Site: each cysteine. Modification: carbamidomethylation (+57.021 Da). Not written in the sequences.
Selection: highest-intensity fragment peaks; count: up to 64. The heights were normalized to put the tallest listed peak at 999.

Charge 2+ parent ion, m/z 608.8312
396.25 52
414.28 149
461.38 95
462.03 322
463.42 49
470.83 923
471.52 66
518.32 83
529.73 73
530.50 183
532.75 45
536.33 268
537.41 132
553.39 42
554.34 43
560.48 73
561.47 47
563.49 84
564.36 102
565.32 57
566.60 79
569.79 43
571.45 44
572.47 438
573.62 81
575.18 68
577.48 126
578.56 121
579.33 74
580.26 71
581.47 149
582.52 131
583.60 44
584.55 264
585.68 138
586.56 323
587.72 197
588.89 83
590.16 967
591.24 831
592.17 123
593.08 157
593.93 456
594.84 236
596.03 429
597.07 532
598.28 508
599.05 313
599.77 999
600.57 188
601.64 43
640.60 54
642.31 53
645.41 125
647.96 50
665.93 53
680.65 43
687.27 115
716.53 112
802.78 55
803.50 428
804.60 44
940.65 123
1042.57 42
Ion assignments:
  530.50 y4
  645.41 y5
  716.53 y6
  803.50 y7
  940.65 y8
  470.83 y8²⁺
  414.28 b3
  572.47 b5
  687.27 b6
  396.25 b3-H2O
  554.34 b5-H2O
  599.77 prec-H2O²⁺
  573.62 b5+i
  804.60 y7+i
Proposed sequence: YIHSADVIHR[Label:13C(6)]
Confidence: about even
Close rivals: YIHSADVLHR[Label:13C(6)] (about even)
The sequence fits with Ile and with Leu.

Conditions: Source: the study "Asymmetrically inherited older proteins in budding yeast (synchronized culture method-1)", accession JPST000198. Sample organism: Saccharomyces cerevisiae. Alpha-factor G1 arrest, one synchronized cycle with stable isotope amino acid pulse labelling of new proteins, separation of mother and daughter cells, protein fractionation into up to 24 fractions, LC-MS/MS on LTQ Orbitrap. Experimental condition: material: mother cells; treatment: alpha-factor synchronization; time: one cell cycle after G1 release; fraction: fraction 16. The digesting enzyme was trypsin. The peptides were measured on LTQ Orbitrap. Low-resolution MS/MS; allow 0.5 m/z on fragment masses.